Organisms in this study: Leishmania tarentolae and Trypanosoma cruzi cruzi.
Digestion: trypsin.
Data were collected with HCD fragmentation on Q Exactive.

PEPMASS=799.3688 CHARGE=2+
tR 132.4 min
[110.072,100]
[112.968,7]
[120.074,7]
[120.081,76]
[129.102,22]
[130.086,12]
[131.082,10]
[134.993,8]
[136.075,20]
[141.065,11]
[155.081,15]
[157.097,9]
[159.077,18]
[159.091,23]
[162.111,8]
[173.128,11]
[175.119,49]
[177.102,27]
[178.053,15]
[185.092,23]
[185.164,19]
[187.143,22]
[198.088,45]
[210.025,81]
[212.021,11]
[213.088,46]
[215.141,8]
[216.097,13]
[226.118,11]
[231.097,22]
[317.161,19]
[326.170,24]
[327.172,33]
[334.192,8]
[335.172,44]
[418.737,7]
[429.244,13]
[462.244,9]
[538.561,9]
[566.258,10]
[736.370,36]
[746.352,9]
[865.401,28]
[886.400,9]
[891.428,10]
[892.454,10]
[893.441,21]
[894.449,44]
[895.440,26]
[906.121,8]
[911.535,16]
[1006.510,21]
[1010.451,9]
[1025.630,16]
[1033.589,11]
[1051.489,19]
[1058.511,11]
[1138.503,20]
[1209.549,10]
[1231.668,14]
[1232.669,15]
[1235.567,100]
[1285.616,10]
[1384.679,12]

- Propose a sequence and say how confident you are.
  GTGFPSWEGIEFDR
Assignment confidence: firm, 99%

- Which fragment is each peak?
  y10 1235.567
immonium F 120.081
y1 175.119
b3-H2O 198.088
y6 736.370
y7 865.401
immonium W 159.091
y9 1138.503
y8 1051.489
b2 159.077
b3 216.097
b2-H2O 141.065
y4 566.258
a2 131.082

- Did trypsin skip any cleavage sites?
  Zero missed sites.

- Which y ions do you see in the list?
  y1, y4, y6, y7, y8, y9 and y10.

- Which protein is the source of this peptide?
  Prp8 protein homologue, putative (LtaPh_3539600, A0A640KTJ2, Leishmania tarentolae), residues 1566 to 1579.

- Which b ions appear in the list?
  b2 and b3.